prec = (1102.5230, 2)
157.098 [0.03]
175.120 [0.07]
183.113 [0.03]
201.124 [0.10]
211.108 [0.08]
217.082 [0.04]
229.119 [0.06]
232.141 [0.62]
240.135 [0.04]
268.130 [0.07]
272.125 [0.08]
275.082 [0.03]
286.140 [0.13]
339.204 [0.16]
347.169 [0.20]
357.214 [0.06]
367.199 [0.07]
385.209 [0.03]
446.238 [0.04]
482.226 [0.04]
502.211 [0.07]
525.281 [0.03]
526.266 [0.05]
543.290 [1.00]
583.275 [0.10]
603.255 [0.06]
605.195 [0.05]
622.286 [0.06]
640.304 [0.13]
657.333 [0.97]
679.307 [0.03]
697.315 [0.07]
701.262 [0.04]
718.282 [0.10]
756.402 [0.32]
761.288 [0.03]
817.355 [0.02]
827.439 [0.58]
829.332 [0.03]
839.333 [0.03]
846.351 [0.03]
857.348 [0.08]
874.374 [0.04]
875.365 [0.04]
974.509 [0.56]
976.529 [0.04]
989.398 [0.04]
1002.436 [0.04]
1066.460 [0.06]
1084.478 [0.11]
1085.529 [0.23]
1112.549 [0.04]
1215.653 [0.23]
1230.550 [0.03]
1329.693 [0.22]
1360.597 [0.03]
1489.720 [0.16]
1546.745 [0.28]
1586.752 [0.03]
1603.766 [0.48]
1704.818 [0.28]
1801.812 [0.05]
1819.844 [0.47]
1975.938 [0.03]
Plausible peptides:
- EVGVDTGGC(cam)NIQFAVNPVDGR, probability 99%
Theoretical neutral mass: 2203.0328 Da; Mass error: -0.6 ppm; Cleavages seen: 18 of 20; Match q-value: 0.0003; Precursor neutral mass: 2203.031 Da
Matched peaks: internal VG 157.10; y1 175.12; a2 201.12; b2-H2O 211.11; internal DT 217.08; b2 229.12; y2 232.14; b3-H2O 268.13; internal GVD 272.13; internal C(cam)N 275.08; b3 286.14; y3 347.17; a4 357.21; b4-H2O 367.20; b4 385.21; y4 446.24; b5-H2O 482.23; y5-H2O 525.28; y5-NH3 526.27; y5 543.29; b6-H2O 583.28; y6 657.33; b8-H2O 697.32; y7 756.40; y8 827.44; b9-H2O 857.35; b9 875.37; y9 974.51; b10 989.40; b11-H2O 1084.48; y11 1215.65; b12 1230.55; y12 1329.69; b13-NH3 1360.60; y13 1489.72; y14 1546.75; y15-NH3 1586.75; y15 1603.77; y16 1704.82; y17 1819.84; y19 1975.94

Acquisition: This one is from Streptomyces rimosus subsp. rimosus. Glass-bead lysis in ammonium bicarbonate, trifluoroethanol, DTT/iodoacetamide, trypsin digestion, SepPak cleanup; nanoLC C18 67 min gradient on Q Exactive Plus, data-dependent top 10 HCD; MaxQuant label-free quantification. Sample conditions: material: cells. Cleaved with trypsin. Fragment m/z values are singly charged equivalents where a charge could be assigned, and as recorded otherwise.